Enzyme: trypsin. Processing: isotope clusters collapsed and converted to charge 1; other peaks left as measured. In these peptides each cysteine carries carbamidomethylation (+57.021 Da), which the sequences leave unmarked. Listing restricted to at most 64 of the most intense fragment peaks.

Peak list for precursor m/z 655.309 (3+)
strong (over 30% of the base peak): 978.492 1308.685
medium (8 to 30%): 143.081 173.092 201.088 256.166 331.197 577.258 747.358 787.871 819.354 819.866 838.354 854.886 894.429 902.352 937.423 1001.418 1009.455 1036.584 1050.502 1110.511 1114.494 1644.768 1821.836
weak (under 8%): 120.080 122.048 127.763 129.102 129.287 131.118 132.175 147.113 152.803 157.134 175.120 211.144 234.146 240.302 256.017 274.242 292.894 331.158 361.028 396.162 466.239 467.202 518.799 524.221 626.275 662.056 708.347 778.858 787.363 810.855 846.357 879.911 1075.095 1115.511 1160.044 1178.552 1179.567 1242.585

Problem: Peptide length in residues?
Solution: It has 17 residues.

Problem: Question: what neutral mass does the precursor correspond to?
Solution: Neutral mass = 3 × (m/z − 1.00728) = 1962.905 Da.

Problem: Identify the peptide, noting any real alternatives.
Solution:
1. AALASGNHQIVEM(ox)CYQR | very strong, 99%

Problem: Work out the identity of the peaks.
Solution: b2+ (143.08), y1+ (175.12), b3+ (256.17), int SGNH (396.16), y3+ (466.24), y4+ (626.28), y13-CH4SO++ (787.36), y13-NH3++ (810.86), y13++ (819.35), y6-CH4SO+ (838.35), y14-NH3++ (846.36), y14++ (854.89), y6+ (902.35), y7-CH4SO+ (937.42), y7+ (1001.42), y8-CH4SO+ (1050.50), y8+ (1114.49), y9+ (1242.59), y15+ (1821.84)